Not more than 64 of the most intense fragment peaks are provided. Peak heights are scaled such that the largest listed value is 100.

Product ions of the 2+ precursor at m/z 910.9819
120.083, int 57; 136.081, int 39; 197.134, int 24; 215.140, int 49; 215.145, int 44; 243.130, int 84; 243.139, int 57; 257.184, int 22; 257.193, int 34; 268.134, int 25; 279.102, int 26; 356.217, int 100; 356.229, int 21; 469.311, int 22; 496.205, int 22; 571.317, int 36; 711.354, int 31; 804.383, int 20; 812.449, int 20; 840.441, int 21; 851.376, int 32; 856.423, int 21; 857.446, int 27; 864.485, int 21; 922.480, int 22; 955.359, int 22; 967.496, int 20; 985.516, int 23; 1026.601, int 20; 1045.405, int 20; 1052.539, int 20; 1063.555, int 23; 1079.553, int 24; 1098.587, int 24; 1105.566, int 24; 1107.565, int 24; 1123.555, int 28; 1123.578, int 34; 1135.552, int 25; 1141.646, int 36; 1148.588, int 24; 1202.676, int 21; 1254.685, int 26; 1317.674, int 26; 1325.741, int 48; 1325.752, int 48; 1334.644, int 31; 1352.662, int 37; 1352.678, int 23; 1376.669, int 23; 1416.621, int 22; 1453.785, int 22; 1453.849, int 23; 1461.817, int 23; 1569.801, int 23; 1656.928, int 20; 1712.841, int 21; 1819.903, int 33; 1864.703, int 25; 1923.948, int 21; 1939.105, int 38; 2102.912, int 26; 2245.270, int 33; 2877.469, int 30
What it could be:
* ELLIQTATRDLAQYDA | very strong, 98%
Mods: none
Molecular formula: C79H129N21O28
Mass error: +9.7 ppm
Cleavages seen: 10 of 15
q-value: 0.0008
From protein: Nucleobindin-1 (NUCB1, Q02818)
Position in protein: 155-170
Taxon: Homo sapiens
Precursor neutral mass: 1819.949 Da
Order taken from the database: E1-L2, Q5-T6, T8-R9, Y14-A16
Peak identities: 215.140 a2, 243.130 b2, 356.217 b3, 469.311 b4, 496.205 y4, 571.317 b10++, 857.446 b15-H2O++, 1026.601 b9, 1052.539 y9, 1105.566 y10-H2O, 1123.555 y10, 1123.578 b10-H2O, 1141.646 b10, 1254.685 b11, 1325.741 b12, 1334.644 y12-H2O, 1352.662 y12, 1453.785 b13

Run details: This one is from Homo sapiens. The sample: run type: fraction series; strain: IHW09063; material: HLA-homozygous B lymphoblastoid cells; medium: RPMI with 15% fetal bovine serum and sodium pyruvate; extract: HLA-DQ-bound peptides (SPVL3 antibody affinity eluate); fraction: RP-HPLC fraction 25. Sample preparation did not include digestion with a protease. The instrument used was TripleTOF 5600.